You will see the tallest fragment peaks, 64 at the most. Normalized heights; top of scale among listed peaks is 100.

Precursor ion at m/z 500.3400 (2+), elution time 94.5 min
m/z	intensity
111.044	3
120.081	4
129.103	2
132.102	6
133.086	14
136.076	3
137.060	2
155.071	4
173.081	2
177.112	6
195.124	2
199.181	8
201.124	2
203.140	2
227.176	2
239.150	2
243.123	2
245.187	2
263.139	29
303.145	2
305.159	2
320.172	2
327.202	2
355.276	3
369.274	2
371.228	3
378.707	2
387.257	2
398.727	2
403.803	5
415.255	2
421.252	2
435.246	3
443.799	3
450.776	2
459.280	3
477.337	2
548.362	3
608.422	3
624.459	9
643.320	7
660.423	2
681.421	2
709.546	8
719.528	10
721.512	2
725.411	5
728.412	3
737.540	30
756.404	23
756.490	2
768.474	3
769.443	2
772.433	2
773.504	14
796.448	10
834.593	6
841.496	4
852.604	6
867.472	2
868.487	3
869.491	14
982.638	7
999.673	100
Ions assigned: 263.14 [y2 +PF]; 660.42 [y5 +RKL]; 773.50 [y6 +I]; 387.26 [y6++]; 443.80 [y7++ +L]; 227.18 [b2 +LL]; 624.46 [b5 +IRK]; 737.54 [b6 +L]; 369.27 [b6++]; 834.59 [b7 +P]; 719.53 [b6-H2O]; 199.18 [a2]; 709.55 [a6]; 999.67 [precursor]; 120.08 [imm(F)]
Suggested sequence: LLIRKLPF
Certainty: fairly confident
Other contenders: LLLRKLPF (doubtful)
Modified residues: none | Elemental formula: C50H86N12O9 | Calculated mass: 998.6641 Da | Precursor error: +1.4 ppm | Intensity explained: 54% | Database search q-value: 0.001 | Precursor neutral mass: 998.665 Da

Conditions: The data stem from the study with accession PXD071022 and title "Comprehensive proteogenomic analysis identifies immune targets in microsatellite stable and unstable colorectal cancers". The biological source of the sample is Homo sapiens. Recorded for this sample: material: primary tumor tissue (colon); clinical group: colorectal adenocarcinoma; extract: HLA class I peptides (W6/32 immunoprecipitation). A protease was not used on the sample before the peptides were measured. Source instrument: Orbitrap Ascend.